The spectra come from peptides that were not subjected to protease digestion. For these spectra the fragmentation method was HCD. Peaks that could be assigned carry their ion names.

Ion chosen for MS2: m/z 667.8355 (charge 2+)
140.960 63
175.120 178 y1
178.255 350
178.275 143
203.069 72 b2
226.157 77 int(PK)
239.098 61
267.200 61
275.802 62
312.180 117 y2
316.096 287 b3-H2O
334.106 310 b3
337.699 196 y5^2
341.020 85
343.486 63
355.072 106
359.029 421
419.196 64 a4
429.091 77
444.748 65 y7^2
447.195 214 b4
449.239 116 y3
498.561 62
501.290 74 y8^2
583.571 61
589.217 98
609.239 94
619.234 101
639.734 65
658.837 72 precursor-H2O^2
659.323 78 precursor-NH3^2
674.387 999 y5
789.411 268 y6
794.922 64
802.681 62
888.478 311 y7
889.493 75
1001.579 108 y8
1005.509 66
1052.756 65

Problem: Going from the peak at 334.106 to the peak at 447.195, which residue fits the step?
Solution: Difference 113.089, in line with leucine or isoleucine (L/I) (residue mass 113.084).

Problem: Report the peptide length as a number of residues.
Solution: 11 residues in total.

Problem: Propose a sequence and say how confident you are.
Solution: DSMLVDPKHHR
Confidence: 99%

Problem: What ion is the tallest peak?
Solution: Assignment for m/z 674.387: y5, i.e. the last 5 residues (PKHHR), charge 1+.

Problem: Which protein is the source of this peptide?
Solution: Vigilin (HDLBP, Q00341), residues 803 to 813.

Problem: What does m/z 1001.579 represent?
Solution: For m/z 1001.579, the assignment is y8: the last 8 residues (LVDPKHHR), charge 1+.

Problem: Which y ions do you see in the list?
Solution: y1, y2, y3, y5, y6, y7 and y8.